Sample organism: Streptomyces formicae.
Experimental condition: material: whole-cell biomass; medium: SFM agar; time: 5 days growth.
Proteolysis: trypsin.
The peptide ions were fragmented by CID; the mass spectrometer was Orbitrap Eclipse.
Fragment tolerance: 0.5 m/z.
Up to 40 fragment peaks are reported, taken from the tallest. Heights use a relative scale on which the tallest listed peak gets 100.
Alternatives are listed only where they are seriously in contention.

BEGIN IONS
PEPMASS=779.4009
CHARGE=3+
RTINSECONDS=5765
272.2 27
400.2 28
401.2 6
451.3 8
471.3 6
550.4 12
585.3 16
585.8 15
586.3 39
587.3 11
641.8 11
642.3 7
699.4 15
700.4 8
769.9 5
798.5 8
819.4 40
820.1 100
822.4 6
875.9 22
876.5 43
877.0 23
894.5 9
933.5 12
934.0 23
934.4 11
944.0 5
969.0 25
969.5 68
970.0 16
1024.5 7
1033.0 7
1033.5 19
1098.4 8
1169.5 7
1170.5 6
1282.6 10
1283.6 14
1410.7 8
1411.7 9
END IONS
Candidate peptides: {"[TMTpro]-C[Carbamidomethyl]VEEFEALQQVLDAQPR": "99%"}
Calculated monoisotopic mass: 2335.1803 Da
Bond coverage: 12 of 16
Source protein: Cell shape-determining protein MreB (mreB, A0A291Q8E6)
Protein positions: 322-338
Residues the ladder does not order: C1-E4, P16-R17
Interpreted peaks: 969.5 [b5] | 819.4 [b11++] | 586.3 [y5] | 400.2 [y3] | 272.2 [y2] | 969.0 [b14++] | 934.0 [b13++] | 875.9 [b12++] | 1033.5 [b15++] | 585.3 [b7++] | 699.4 [y6] | 587.3 [y5 M+1] | 641.8 [b8++] | 1282.6 [b8] | 1410.7 [b9] | 1098.4 [b6] | 700.4 [y6 M+1] | 798.5 [y7] | 1169.5 [b7] | 401.2 [y3 M+1] | 471.3 [y4] | 1170.5 [b7 M+1] | 822.4 [b4] | 769.9 [b10++]